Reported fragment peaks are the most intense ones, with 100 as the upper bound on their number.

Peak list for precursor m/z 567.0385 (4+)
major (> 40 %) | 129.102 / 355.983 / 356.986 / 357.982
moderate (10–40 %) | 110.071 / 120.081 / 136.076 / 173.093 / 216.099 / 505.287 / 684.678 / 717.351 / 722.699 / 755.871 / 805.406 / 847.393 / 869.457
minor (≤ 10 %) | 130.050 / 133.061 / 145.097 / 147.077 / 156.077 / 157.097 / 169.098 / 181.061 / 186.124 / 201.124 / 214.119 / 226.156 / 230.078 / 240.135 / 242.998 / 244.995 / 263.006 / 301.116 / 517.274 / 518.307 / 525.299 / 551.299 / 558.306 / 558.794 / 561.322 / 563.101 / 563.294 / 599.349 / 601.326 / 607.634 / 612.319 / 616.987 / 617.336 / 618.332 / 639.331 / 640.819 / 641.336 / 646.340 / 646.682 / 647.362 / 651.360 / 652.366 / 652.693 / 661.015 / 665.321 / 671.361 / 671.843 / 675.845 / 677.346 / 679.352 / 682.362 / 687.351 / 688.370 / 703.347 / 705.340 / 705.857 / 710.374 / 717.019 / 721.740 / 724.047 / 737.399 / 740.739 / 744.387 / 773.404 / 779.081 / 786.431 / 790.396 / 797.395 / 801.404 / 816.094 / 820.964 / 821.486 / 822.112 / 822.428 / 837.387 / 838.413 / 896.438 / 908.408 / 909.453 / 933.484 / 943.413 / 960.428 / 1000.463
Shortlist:
1. VNDAQKVTEGQQERLERQH, probability 99%
Modified residues: none
Chemical formula: C92H153N33O34
Error: -0.4 ppm
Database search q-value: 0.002
Taxon: Homo sapiens
Stretches of unproven order: Q11-R14, L15-Q18
Interpreted peaks: 110.07 H immonium; 156.08 y1; 186.12 a2; 214.12 b2; 612.32 y9++; 640.82 y10++; 646.34 y16+++; 682.36 y5; 684.68 y17+++; 705.34 y11++; 722.70 y18+++; 737.40 b7-H2O; 755.87 y12++; 805.41 y13++; 869.46 y14++; 933.48 y15++

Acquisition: The study's record names Escherichia coli and Homo sapiens. Sample conditions: strain: A549; material: cells. No protease was added before measurement. Precursors were fragmented using HCD; instrument: Orbitrap Exploris 480.